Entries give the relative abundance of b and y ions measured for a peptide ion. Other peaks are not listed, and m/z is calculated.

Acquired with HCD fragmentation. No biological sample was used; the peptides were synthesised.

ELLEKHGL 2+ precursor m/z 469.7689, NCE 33
> 132.102 8.7 [y1]
> 189.123 17.1 [y2]
> 243.134 36.3 [b2]
> 292.164 3.7 [y5++]
> 326.182 100.0 [y3]
> 348.706 36.9 [y6++]
> 356.218 2.1 [b3]
> 404.222 20.6 [b7++]
> 405.248 13.2 [y7++]
> 454.277 40.8 [y4]
> 583.320 68.8 [y5]
> 696.404 72.6 [y6]
> 807.436 7.9 [b7]
> 809.488 4.5 [y7]

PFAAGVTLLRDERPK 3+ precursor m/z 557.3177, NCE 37
> 147.113 22.4 [y1]
> 244.166 17.6 [y2]
> 245.128 35.1 [b2]
> 316.166 13.6 [b3]
> 400.267 5.4 [y3]
> 529.309 45.9 [y4]
> 564.330 8.1 [y9++]
> 642.375 23.4 [y11++]
> 677.894 40.9 [y12++]
> 713.412 100.0 [y13++]
> 786.946 92.6 [y14++]

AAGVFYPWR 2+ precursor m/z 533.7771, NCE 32
> 143.081 16.4 [b2]
> 175.119 7.1 [y1]
> 200.103 30.0 [b3]
> 299.171 8.2 [b4]
> 361.198 1.1 [y2]
> 434.229 1.4 [y6++]
> 446.240 1.5 [b5]
> 458.251 29.7 [y3]
> 621.314 33.6 [y4]
> 768.383 100.0 [y5]
> 867.451 7.8 [y6]
> 924.473 36.7 [y7]
> 995.510 2.4 [y8]

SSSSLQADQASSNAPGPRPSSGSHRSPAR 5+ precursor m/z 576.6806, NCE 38
> 172.108 3.5 [y3++]
> 175.071 18.1 [b2]
> 175.119 16.5 [y1]
> 262.103 1.5 [b3]
> 293.675 1.0 [y5++]
> 343.209 2.3 [y3]
> 349.135 2.9 [b4]
> 362.204 2.0 [y6++]
> 380.195 1.5 [y11+++]
> 430.241 6.2 [y4]
> 434.231 5.5 [y8++]
> 462.219 5.9 [b5]
> 464.580 2.3 [y13+++]
> 477.747 1.0 [y9++]
> 483.587 4.2 [y14+++]
> 515.938 38.7 [y15+++]
> 539.617 13.4 [y16+++]
> 569.789 8.1 [y11++]
> 577.631 25.6 [y17+++]
> 590.278 5.3 [b6]
> 606.642 37.5 [y18+++]
> 635.653 100.0 [y19+++]
> 659.332 58.3 [y20+++]
> 661.315 2.3 [b7]
> 702.018 17.6 [y21+++]
> 740.360 9.0 [y22+++]
> 764.039 7.1 [y23+++]
> 773.403 6.0 [y15++]
> 776.342 1.8 [b8]
> 865.943 2.3 [y17++]
> 952.975 1.2 [y19++]
> 988.494 1.1 [y20++]

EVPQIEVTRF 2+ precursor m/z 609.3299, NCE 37
> 166.086 4.3 [y1]
> 229.118 6.2 [b2]
> 322.187 4.9 [y2]
> 326.171 0.9 [b3]
> 326.177 0.9 [y5++]
> 382.719 0.3 [y6++]
> 423.235 14.2 [y3]
> 446.748 0.5 [y7++]
> 454.230 0.9 [b4]
> 495.274 17.8 [y8++]
> 522.303 27.2 [y4]
> 567.314 3.3 [b5]
> 651.346 60.9 [y5]
> 764.430 100.0 [y6]
> 892.489 41.7 [y7]
> 989.541 44.2 [y8]

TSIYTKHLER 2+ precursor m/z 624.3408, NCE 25
> 175.119 31.9 [y1]
> 189.087 24.0 [b2]
> 302.171 29.2 [b3]
> 304.162 12.9 [y2]
> 392.227 7.9 [y6++]
> 417.246 21.9 [y3]
> 465.234 9.7 [b4]
> 473.759 78.6 [y7++]
> 530.301 98.6 [y8++]
> 554.305 100.0 [y4]
> 566.282 13.2 [b5]
> 573.817 44.6 [y9++]
> 682.399 44.7 [y5]
> 694.377 17.4 [b6]
> 783.447 86.6 [y6]
> 944.520 7.9 [b8]
> 946.510 86.0 [y7]
> 1059.595 15.9 [y8]
> 1073.563 21.7 [b9]

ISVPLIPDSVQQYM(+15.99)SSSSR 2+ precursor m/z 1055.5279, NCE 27
> 175.119 1.2 [y1]
> 201.123 1.5 [b2]
> 262.151 0.5 [y2]
> 300.192 1.0 [b3]
> 349.183 1.0 [y3]
> 397.245 2.4 [b4]
> 436.215 0.9 [y4]
> 510.329 7.4 [b5]
> 523.247 2.1 [y5]
> 623.413 5.8 [b6]
> 670.282 2.0 [y6]
> 744.325 24.0 [y13++]
> 800.867 8.0 [y14++]
> 833.346 2.8 [y7]
> 905.936 52.7 [y16++]
> 955.470 6.9 [y17++]
> 961.404 2.6 [y8]
> 1089.463 4.7 [y9]
> 1188.531 1.5 [y10]
> 1275.563 4.7 [y11]
> 1390.590 2.1 [y12]
> 1487.643 100.0 [y13]
> 1600.727 4.2 [y14]
> 1713.811 1.3 [y15]
> 1810.864 4.6 [y16]

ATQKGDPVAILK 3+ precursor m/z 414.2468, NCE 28
> 147.113 29.4 [y1]
> 173.092 18.7 [b2]
> 222.663 1.2 [y4++]
> 260.197 55.3 [y2]
> 301.151 15.1 [b3]
> 320.723 19.9 [y6++]
> 349.677 11.4 [b7++]
> 373.281 16.2 [y3]
> 399.211 2.1 [b8++]
> 444.318 100.0 [y4]
> 470.795 9.6 [y9++]
> 486.267 3.5 [b5]
> 534.824 5.1 [y10++]
> 543.386 16.1 [y5]
> 585.348 20.0 [y11++]
> 601.294 67.6 [b6]
> 640.439 44.4 [y6]
> 698.347 38.2 [b7]
> 755.466 2.9 [y7]
> 797.415 5.3 [b8]
> 812.488 22.9 [y8]
> 868.452 2.7 [b9]
> 940.583 11.2 [y9]

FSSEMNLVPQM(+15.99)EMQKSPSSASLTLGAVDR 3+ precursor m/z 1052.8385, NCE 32
> 175.119 25.9 [y1]
> 235.108 7.4 [b2]
> 290.146 5.0 [y2]
> 389.214 4.9 [y3]
> 451.182 9.3 [b4]
> 517.273 18.7 [y5]
> 582.223 5.2 [b5]
> 630.357 7.5 [y6]
> 637.341 4.6 [y13++]
> 696.266 4.8 [b6]
> 731.405 15.2 [y7]
> 809.350 18.4 [b7]
> 844.489 5.4 [y8]
> 908.418 9.7 [b8]
> 931.521 14.7 [y9]
> 1002.558 6.8 [y10]
> 1012.493 9.2 [y19++]
> 1076.522 4.9 [y20++]
> 1089.590 10.2 [y11]
> 1125.049 100.0 [y21++]
> 1174.583 21.2 [y22++]
> 1176.622 7.2 [y12]
> 1273.675 62.7 [y13]
> 1288.146 4.6 [y24++]
> 1360.707 46.9 [y14]
> 1488.802 12.0 [y15]
> 1616.860 8.7 [y16]

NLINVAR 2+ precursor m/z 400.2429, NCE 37
> 175.119 59.8 [y1]
> 228.134 58.0 [b2]
> 246.156 15.6 [y2]
> 341.218 5.8 [b3]
> 345.224 14.1 [y3]
> 459.267 82.4 [y4]
> 572.352 100.0 [y5]
> 685.436 7.5 [y6]

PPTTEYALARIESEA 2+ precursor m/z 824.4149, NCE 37
> 195.113 21.8 [b2]
> 219.098 1.6 [y2]
> 296.160 24.8 [b3]
> 306.130 5.3 [y3]
> 397.208 14.8 [b4]
> 526.251 18.8 [b5]
> 550.790 11.3 [b10++]
> 607.332 2.4 [b11++]
> 671.854 8.7 [b12++]
> 689.314 8.0 [b6]
> 704.357 22.1 [y6]
> 715.370 3.8 [b13++]
> 760.351 12.1 [b7]
> 775.394 45.7 [y7]
> 775.888 5.7 [y14++]
> 779.891 6.5 [b14++]
> 873.435 10.4 [b8]
> 888.479 58.1 [y8]
> 944.472 4.0 [b9]
> 959.516 87.6 [y9]
> 1122.579 100.0 [y10]
> 1251.622 48.4 [y11]
> 1352.669 63.1 [y12]
> 1453.717 65.9 [y13]
> 1550.770 59.3 [y14]

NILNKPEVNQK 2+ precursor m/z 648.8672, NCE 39
> 147.113 12.4 [y1]
> 228.134 82.9 [b2]
> 275.171 11.6 [y2]
> 341.218 17.1 [b3]
> 389.214 25.8 [y3]
> 455.261 1.6 [b4]
> 478.762 1.4 [y8++]
> 488.283 21.5 [y4]
> 617.325 7.3 [y5]
> 714.378 100.0 [y6]
> 842.473 17.5 [y7]
> 956.516 14.5 [y8]
> 1069.600 15.4 [y9]

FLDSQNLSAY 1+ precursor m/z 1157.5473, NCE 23
> 182.081 0.3 [y1]
> 253.118 0.3 [y2]
> 261.160 1.4 [b2]
> 340.150 1.9 [y3]
> 376.187 3.2 [b3]
> 453.234 0.4 [y4]
> 463.219 2.8 [b4]
> 567.277 9.3 [y5]
> 591.277 17.5 [b5]
> 695.336 8.0 [y6]
> 705.320 34.1 [b6]
> 782.368 6.9 [y7]
> 818.404 100.0 [b7]
> 897.395 5.4 [y8]
> 905.436 47.1 [b8]
> 976.473 69.2 [b9]
> 1010.479 0.8 [y9]